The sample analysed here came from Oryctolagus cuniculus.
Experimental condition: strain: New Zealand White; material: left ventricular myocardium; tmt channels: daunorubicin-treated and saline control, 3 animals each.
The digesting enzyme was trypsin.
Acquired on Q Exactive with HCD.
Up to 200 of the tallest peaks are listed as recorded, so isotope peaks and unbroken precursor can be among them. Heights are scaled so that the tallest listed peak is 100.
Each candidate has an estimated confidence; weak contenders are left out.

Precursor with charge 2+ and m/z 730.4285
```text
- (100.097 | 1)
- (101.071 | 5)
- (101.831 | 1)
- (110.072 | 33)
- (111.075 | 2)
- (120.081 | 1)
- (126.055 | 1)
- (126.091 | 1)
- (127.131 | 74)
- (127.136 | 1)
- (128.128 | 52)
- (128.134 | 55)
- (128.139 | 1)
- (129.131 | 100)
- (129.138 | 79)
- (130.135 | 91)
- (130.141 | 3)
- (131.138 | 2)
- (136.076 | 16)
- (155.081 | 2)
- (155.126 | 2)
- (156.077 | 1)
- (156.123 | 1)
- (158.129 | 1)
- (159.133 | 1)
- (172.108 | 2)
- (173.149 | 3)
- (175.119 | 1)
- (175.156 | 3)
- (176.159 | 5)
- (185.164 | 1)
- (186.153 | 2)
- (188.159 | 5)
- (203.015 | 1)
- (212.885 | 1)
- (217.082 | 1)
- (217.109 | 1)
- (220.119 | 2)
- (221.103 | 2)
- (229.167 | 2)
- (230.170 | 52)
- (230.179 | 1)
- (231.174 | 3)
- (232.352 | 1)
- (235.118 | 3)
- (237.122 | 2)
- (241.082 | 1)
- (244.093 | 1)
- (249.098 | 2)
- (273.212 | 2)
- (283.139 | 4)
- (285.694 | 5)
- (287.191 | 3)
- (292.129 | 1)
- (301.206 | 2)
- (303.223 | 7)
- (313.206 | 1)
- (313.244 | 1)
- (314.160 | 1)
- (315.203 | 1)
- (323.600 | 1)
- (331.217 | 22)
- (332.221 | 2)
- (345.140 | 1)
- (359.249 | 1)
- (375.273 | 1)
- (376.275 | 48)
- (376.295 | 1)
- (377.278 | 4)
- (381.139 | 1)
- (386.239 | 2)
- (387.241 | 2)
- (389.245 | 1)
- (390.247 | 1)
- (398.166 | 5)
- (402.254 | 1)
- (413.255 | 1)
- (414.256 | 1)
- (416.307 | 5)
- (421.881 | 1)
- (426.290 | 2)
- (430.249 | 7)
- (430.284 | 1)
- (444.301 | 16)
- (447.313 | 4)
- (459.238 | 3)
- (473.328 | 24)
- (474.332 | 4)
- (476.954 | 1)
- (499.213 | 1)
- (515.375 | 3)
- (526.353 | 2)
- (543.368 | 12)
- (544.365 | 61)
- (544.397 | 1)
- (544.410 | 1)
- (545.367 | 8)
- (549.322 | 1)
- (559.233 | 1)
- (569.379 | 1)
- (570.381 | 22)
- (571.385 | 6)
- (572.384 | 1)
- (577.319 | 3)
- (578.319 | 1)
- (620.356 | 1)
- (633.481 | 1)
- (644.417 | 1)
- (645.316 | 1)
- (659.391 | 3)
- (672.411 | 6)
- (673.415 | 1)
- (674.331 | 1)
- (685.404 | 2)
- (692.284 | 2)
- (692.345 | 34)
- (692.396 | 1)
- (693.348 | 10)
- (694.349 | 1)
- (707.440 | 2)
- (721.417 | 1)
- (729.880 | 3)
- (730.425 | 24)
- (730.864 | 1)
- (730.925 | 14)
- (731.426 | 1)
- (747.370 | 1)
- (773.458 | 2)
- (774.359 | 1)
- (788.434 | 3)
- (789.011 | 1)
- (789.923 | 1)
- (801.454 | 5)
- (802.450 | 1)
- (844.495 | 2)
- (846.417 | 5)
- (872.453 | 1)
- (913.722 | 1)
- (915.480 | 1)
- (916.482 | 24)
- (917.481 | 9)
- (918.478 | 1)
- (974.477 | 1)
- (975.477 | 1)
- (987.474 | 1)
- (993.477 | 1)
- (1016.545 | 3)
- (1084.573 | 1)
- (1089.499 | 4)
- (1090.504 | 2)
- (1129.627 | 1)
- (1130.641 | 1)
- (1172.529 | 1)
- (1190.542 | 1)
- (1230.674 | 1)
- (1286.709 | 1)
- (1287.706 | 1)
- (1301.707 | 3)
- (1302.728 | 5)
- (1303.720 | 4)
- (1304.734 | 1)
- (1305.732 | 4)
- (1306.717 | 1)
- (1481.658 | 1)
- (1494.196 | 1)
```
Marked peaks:
- 376.28: y(1)
- 447.31: y(2)
- 544.37: y(3)
- 659.39: y(4)
- 788.43: y(5)
- 459.24: y(6)²⁺
- 1016.55: y(7)
- 1129.63: y(8)
- 331.22: b(1)
- 444.30: b(2)
- 543.37: b(3)
- 672.41: b(4)
- 801.45: b(5)
- 916.48: b(6)
- 1084.57: b(8)
- 359.25: y(1)-NH3
- 430.28: y(2)-NH3
- 526.35: y(3)-H2O
- 426.29: b(2)-H2O
- 303.22: a(1)
- 416.31: a(2)
- 515.38: a(3)
- 644.42: a(4)
- 773.46: a(5)
- 721.42: prec-H2O²⁺
- 730.43: prec²⁺
- 230.17: whole tag
- 127.13: reporter
- 127.14: reporter
- 128.13: reporter
- 128.13: reporter
- 128.14: reporter
- 129.13: reporter
- 129.14: reporter
- 130.14: reporter
- 130.14: reporter
- 131.14: reporter
- 231.17: whole tag 13C
- 332.22: b(1) 13C
- 377.28: y(1) 13C
- 545.37: y(3) 13C
- 673.42: b(4) 13C
- 730.93: prec²⁺ 13C
- 731.43: prec²⁺ 13C2
- 917.48: b(6) 13C
- 918.48: b(6) 13C2
- 1130.64: y(8) 13C
Candidate: [+229.1629]-TLVEEDPAK[+229.1629]
Match probability: 99%
Alternatives: none found
Modifications: a TMT 6/10/11-plex tag on the N-terminus and a TMT 6/10/11-plex tag on K9; Molecular formula: C59[13C]8H112N12[15N]2O21; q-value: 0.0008
Probably mixed in: [+229.1629]-AEFDPGQDTYQHPPK[+229.1629]/3 at m/z 730.04, with b(2) 430.25, y(2) 473.33, y(3) 570.38, b(3) 577.32, b(4) 692.35, y(4) 707.44, b(6) 846.42, b(7) 974.48, b(8) 1089.50